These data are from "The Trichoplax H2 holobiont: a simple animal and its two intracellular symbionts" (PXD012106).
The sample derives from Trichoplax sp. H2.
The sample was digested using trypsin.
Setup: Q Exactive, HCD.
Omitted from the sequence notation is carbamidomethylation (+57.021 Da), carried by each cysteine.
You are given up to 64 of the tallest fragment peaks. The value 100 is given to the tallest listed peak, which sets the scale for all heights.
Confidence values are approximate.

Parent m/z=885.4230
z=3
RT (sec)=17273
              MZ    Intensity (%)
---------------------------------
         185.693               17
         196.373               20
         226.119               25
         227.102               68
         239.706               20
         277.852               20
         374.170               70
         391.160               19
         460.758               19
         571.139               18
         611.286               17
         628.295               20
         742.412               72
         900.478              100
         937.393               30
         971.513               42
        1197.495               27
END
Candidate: AGSTNCGAAFIM(ox)PEFLAGTPQELQK
Reliability: 60%
Other possibilities: none
Precursor neutral mass: 2653.247 Da
Peaks accounted for: internal PQ = 226.119, internal PE = 227.102, internal PEF = 374.170, y6+ = 742.412, y8+ = 900.478, b10+ = 937.393, y9+ = 971.513, b12+ = 1197.495